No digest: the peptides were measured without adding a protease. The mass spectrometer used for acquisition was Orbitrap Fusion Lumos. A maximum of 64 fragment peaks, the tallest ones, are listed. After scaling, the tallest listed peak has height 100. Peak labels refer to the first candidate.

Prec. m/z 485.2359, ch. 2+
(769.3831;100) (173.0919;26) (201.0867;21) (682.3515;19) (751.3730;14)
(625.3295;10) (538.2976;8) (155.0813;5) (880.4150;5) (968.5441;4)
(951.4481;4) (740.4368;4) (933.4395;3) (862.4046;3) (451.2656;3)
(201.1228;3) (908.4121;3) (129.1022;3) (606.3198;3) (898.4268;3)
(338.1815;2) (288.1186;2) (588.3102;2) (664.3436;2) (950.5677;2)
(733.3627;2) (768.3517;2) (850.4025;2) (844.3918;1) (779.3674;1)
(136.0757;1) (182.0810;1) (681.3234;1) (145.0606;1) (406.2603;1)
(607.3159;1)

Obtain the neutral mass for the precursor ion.
Take the m/z, subtract 1.00728, multiply what remains by 2, and you get 968.457 Da.

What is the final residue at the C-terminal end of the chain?
Y, that is, tyrosine.

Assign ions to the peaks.
y1+ (182.0810) | y2+ (338.1815) | y3+ (451.2656) | y4+ (538.2976) | y5+ (625.3295) | y6+ (682.3515) | y7+ (769.3831) | y8+ (898.4268) | b2+ (201.0867) | b3+ (288.1186) | y5-H2O+ (607.3159) | y6-H2O+ (664.3436) | y7-H2O+ (751.3730) | y8-H2O+ (880.4150) | a2+ (173.0919) | int SG (145.0606) | int SL (201.1228) | immonium Y (136.0757)

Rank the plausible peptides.
AESGSSLRY (prob. 0.99)

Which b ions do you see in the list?
b2 and b3.